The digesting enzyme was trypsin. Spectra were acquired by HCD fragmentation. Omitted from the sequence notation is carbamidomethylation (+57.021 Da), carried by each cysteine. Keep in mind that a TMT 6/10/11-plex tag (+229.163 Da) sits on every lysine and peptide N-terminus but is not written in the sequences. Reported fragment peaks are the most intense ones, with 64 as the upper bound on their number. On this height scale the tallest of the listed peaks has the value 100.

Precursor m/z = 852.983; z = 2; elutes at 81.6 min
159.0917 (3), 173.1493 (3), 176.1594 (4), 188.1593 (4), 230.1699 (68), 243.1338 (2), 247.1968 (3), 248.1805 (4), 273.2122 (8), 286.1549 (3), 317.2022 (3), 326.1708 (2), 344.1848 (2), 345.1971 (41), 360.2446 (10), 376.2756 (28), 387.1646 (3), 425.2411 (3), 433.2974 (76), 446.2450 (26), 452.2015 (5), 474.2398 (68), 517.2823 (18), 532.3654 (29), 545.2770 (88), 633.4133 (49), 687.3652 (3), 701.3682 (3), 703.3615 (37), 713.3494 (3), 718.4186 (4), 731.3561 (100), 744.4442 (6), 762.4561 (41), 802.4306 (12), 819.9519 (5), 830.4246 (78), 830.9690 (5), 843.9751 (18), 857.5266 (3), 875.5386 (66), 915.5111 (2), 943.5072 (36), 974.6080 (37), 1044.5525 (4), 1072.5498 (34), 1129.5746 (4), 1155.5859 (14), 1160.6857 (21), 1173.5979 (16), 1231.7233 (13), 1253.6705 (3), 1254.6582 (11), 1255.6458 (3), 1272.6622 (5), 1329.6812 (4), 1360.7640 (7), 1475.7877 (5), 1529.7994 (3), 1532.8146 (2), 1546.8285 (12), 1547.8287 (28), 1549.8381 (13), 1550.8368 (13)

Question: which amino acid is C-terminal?
K (lysine).

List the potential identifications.
DEAWVLETVGK (near certain)

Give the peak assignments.
159.0917 imm W, 230.1699 whole tag, 243.1338 int(LE), 286.1549 int(WV), 317.2022 a1, 345.1971 b1, 376.2756 y1, 387.1646 int(EAW), 433.2974 y2, 446.2450 a2, 474.2398 b2, 517.2823 a3, 532.3654 y3, 545.2770 b3, 633.4133 y4, 703.3615 a4, 713.3494 b4-H2O, 731.3561 b4, 744.4442 y5-H2O, 762.4561 y5, 802.4306 a5, 830.4246 b5, 843.9751 prec-H2O++, 857.5266 y6-H2O, 875.5386 y6, 915.5111 a6, 943.5072 b6, 974.6080 y7, 1044.5525 a7, 1072.5498 b7, 1155.5859 b8-H2O, 1160.6857 y8, 1173.5979 b8, 1231.7233 y9, 1254.6582 b9-H2O, 1272.6622 b9, 1329.6812 b10, 1360.7640 y10